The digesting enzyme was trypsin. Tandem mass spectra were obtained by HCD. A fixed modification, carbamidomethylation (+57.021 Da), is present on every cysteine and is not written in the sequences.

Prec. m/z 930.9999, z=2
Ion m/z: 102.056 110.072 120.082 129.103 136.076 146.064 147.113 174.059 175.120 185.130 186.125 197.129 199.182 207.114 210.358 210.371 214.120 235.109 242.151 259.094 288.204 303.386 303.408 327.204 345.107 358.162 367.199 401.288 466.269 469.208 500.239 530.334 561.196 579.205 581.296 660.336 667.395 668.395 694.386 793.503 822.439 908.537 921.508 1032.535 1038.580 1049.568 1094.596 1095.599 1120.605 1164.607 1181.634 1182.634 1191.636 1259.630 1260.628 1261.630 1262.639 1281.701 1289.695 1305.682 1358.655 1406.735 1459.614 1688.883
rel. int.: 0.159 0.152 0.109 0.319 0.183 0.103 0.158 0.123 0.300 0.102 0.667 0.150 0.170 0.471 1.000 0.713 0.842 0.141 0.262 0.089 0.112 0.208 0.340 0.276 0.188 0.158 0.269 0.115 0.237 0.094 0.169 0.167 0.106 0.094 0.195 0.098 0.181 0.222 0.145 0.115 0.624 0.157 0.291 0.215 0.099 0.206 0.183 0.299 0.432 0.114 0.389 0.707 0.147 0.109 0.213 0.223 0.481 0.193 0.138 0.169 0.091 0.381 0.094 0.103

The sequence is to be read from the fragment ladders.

With a charge of 2+, the precursor at m/z 930.9999 amounts to 1859.985 Da as a neutral molecule.

Beginning at water plus a proton (19.018), read the y ions from the C-terminus:
y1 147.113: +128.095 = K
y3 367.199: +220.086 = possibly G + Y
y4 466.269: +99.070 = V
y5 581.296: +115.027 = D
y6 694.386: +113.090 = L/I
y 822.439: +128.053 = possibly Q, or A + G
y 921.508: +99.069 = V
y 1049.568: +128.060 = Q
y 1120.605: +71.037 = A
y 1191.636: +71.031 = A
y 1305.682: +114.046 = N
y 1406.735: +101.053 = T
From the final y ion to the whole peptide (MH+): 454.26 = a stretch of undetermined residues

We read the b series from the N-terminus, starting from a proton (1.007):
b2 214.120: +213.113 = possibly G + R, or N + V
b3 327.204: +113.084 = L/I

From b 327.204, y 1406.735 and the neutral mass: 128.06 = Q

So far the sequence reads <213.113>LQTNAAQV<128.053>LDV<220.086>K, with masses in place of the unread parts. Read L as L or I.

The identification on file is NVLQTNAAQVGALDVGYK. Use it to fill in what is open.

The gap of 213.113 is NV, calculated 213.111.
The gap of 128.053 is GA, calculated 128.059.
The gap of 220.086 is GY, calculated 220.085.
Total: 1859.974 Da calculated, 1859.985 Da from the precursor.

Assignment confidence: secure, 99%
Annotation: 129.10 = y(1)-18 | 136.08 = Y immonium | 147.11 = y(1) | 186.13 = a(2) | 214.12 = b(2) | 242.15 = internal GAL | 327.20 = b(3) | 367.20 = y(3) | 466.27 = y(4) | 581.30 = y(5) | 694.39 = y(6) | 822.44 = y(8) | 921.51 = y(9) | 1032.54 = y(10)-17 | 1049.57 = y(10) | 1120.61 = y(11) | 1191.64 = y(12) | 1305.68 = y(13) | 1406.74 = y(14)